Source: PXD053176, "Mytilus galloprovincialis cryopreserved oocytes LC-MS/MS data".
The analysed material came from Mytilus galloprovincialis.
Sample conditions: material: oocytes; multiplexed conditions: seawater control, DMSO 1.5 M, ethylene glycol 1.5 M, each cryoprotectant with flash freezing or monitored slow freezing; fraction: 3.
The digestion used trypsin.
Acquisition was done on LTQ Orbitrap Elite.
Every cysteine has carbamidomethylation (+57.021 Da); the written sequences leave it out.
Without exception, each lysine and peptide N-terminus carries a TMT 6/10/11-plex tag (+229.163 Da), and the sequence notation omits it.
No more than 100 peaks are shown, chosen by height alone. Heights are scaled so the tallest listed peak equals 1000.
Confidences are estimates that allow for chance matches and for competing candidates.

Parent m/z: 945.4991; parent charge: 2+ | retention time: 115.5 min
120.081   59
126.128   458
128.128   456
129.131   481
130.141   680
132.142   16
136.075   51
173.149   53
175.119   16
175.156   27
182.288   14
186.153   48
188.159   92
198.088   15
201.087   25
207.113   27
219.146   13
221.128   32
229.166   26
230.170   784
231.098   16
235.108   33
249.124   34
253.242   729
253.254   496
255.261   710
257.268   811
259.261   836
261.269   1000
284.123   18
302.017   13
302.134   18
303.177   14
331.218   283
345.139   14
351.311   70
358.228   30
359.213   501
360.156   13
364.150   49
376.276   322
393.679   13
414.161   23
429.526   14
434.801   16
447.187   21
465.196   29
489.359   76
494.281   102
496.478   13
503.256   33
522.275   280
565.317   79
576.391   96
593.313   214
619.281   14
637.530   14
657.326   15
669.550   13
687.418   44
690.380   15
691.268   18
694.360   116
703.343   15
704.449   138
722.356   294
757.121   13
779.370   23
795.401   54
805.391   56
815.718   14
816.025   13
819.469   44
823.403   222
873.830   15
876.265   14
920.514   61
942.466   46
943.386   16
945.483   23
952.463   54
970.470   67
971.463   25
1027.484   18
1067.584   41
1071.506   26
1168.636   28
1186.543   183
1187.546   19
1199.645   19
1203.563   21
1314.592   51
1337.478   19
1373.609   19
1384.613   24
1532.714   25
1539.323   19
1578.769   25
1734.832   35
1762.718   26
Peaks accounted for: 376.28 y1, 489.36 y2, 576.39 y3, 704.45 y4, 819.47 y5, 920.51 y6, 1067.58 y7, 1168.64 y8, 359.21 b1, 522.28 b2, 593.31 b3, 722.36 b4, 823.40 b5, 970.47 b6, 1071.51 b7, 1186.54 b8, 1314.59 b9, 687.42 y4-17, 805.39 b5-18, 952.46 b6-18, 1384.61 b10-17, 331.22 a1, 494.28 a2, 565.32 a3, 694.36 a4, 284.12 internal-AET-18, 302.13 internal-AET, 345.14 internal-TDQ, 364.15 internal-YAE, 465.20 internal-YAET, 120.08 F immonium, 136.08 Y immonium, 230.17 whole tag, 126.13 reporter ion, 128.13 reporter ion, 129.13 reporter ion, 130.14 reporter ion, 1187.55 b8+i
Best candidate: EYAETFTDQSIK (confident, 99%)
Modifications: only the fixed ones
Calculated monoisotopic mass: 1888.9824 Da
Error: +0.7 ppm
Explained intensity: 52%
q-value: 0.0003
From protein: Hypoxia up-regulated protein 1 (MGAL_10B092176A, A0A8B6D4X4)
Residues: 149-160
Species: Mytilus galloprovincialis